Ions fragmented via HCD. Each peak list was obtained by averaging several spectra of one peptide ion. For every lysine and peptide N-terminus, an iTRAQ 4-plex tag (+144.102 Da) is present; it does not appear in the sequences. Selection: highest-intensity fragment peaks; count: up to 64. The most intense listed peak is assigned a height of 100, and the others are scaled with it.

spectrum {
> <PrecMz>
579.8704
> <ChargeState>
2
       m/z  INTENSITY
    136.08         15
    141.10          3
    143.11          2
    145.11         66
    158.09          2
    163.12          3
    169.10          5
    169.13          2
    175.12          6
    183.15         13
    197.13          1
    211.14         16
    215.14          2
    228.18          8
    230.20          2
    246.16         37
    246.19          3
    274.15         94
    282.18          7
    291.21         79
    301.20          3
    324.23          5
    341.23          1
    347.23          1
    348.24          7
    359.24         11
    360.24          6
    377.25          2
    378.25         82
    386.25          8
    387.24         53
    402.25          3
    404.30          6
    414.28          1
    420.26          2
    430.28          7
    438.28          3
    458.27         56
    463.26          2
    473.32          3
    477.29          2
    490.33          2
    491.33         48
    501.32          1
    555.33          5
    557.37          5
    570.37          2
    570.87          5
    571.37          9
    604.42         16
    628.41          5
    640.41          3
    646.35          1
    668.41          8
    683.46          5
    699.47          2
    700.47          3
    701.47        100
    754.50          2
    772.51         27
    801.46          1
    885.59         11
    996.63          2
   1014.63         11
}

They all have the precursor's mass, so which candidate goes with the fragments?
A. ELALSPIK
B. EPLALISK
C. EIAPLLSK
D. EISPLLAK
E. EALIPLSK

Option C: EIAPLLSK. Series b and y, matched ions: 9 for A, 8 for B, 12 for C, 5 for D and 9 for E.

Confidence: 0.99
Marked peaks: 141.10 (internal-AP-CO) | 145.11 (whole tag) | 169.10 (internal-AP) | 183.15 (internal-PL-CO) | 211.14 (internal-PL) | 246.16 (a1) | 274.15 (b1) | 282.18 (internal-IAP) | 291.21 (y1) | 324.23 (internal-PLL) | 359.24 (a2) | 360.24 (y2-H2O) | 378.25 (y2) | 387.24 (b2) | 430.28 (a3) | 458.27 (b3) | 473.32 (y3-H2O) | 491.33 (y3) | 555.33 (b4) | 570.87 (prec-H2O++) | 604.42 (y4) | 640.41 (a5) | 668.41 (b5) | 683.46 (y5-H2O) | 701.47 (y5) | 754.50 (y6-H2O) | 772.51 (y6) | 885.59 (y7)